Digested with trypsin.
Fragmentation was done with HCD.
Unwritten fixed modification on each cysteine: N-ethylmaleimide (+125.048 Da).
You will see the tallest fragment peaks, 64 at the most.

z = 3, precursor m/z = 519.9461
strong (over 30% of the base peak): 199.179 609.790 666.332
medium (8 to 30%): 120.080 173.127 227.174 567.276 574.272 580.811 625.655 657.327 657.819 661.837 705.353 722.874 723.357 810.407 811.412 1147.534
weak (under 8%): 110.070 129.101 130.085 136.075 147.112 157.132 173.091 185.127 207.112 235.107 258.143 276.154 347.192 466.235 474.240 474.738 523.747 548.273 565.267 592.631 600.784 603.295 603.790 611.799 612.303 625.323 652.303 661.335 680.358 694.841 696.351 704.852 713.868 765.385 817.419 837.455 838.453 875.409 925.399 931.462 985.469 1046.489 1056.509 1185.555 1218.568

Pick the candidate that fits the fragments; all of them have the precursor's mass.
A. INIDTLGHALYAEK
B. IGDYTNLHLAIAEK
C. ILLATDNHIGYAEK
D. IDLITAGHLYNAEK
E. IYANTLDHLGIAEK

Option C. Matching b and y ions: 4 for A, 4 for B, 17 for C, 6 for D and 4 for E.

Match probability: 99%
Annotation:
y1	147.112
y2	276.154
y3	347.192
y5	567.276
y6	680.358
y7	817.419
y8	931.462
y8++	466.235
y9	1046.489
y9++	523.747
y10	1147.534
y10++	574.272
y11	1218.568
y11++	609.790
y12++	666.332
y13++	722.874
b2	227.174
y1-H2O	129.101
y1-NH3	130.085
y2-H2O	258.143
y10-H2O++	565.267
y11-H2O++	600.784
y12-H2O++	657.327
y12-NH3++	657.819
y13-H2O++	713.868
a2	199.179
int. LA-CO	157.132
int. AT	173.091
int. LA	185.127
int. YA-CO	207.112
int. YA	235.107
imm(H)	110.070
imm(Y)	136.075